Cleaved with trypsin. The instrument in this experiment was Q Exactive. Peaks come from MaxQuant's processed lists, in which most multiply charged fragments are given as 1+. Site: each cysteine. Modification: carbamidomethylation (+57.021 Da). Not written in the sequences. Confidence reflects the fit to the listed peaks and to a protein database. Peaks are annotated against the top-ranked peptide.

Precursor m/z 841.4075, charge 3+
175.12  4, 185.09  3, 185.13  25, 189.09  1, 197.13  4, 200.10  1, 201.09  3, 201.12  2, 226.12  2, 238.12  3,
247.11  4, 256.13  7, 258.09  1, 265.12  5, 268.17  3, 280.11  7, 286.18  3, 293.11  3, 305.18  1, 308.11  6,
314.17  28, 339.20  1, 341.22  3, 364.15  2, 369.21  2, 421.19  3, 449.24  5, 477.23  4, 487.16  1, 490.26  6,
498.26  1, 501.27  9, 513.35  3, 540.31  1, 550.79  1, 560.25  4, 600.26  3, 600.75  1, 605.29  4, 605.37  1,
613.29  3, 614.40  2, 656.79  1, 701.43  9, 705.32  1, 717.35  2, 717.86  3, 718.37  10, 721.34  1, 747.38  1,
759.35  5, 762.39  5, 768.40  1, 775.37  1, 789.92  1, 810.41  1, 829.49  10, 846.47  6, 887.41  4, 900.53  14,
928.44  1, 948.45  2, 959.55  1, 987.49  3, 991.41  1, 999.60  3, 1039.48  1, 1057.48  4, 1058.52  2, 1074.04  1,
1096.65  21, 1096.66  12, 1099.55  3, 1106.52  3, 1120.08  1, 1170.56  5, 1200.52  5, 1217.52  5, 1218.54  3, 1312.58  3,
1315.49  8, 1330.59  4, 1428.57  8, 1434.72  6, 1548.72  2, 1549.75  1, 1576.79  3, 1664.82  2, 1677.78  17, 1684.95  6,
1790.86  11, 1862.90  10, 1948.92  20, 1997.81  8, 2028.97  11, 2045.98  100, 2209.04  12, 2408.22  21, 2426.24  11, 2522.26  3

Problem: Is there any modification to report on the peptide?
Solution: No, there is none to report.

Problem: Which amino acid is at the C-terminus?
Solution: Lysine, K.

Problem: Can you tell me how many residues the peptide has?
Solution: It has 23 residues.

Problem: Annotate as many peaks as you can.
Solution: 305.18: y3 +SAK, 490.26: y5 +AN, 605.29: y6 +D, 718.37: y7 +L, 846.47: y8 +K, 959.55: y9 +L, 717.35: y13(2+), 1548.72: y14 +D, 1677.78: y15 +E, 1790.86: y16 +I, 1948.92: y18 +SA, 2045.98: y19 +P, 2209.04: y20 +Y, 185.13: b2 +LA, 314.17: b3 +E, 477.23: b4 +Y, 201.12: y2-NH3, 887.41: y16-NH3(2+), 2028.97: y19-NH3, 286.18: a3, 449.24: a4, 185.09: int(PS), 201.09: int(AE), 238.12: int(PSA-H2O), 256.13: int(PSA), 265.12: int(EY-CO), 293.11: int(EY), 364.15: int(AEY), 369.21: int(PSAI), 498.26: int(PSAIE)

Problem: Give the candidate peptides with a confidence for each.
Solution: LAEYPSAIEDCNEALKLDANSAK
Confidence: 0.99

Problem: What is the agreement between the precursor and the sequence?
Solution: The calculated m/z comes out at 841.4075, for an error of 0.0 ppm.

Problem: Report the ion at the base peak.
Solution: The annotation at m/z 2045.98 is y19, which stands for the last 19 residues (PSAIEDCNEALKLDANSAK), charge 1+.